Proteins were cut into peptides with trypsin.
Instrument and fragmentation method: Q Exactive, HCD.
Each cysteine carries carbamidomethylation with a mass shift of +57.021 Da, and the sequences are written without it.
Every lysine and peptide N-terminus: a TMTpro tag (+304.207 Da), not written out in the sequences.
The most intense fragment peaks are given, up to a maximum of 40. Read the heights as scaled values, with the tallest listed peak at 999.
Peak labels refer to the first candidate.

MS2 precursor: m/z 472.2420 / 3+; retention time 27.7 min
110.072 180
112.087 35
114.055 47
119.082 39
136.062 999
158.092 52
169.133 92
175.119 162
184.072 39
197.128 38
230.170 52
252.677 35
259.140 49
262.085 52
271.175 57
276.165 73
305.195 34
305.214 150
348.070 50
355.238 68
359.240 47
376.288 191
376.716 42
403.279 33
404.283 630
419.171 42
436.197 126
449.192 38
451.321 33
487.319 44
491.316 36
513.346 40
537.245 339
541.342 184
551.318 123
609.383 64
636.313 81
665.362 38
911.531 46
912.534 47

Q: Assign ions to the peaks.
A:
ion	m/z
y1 +R	175.119
y2 +T	276.165
y3 +C	436.197
y4 +T	537.245
y5 +V	636.313
b1 +V	404.283
b2 +M(ox)	551.318
b3 +N	665.362
y1-17	158.092
y2-17	259.140
y3-17	419.171
b2-64	487.319
a1	376.288
internal M(ox)N	262.085
imm. R-17	112.087
tag ion	305.214

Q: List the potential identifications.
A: VM(ox)NNVTCTR [very high, 99%]

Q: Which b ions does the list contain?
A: b1, b2 and b3.

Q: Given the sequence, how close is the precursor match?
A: Referenced to the computed m/z of 472.2416, the error is +0.9 ppm.

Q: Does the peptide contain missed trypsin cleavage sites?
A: Count: 0.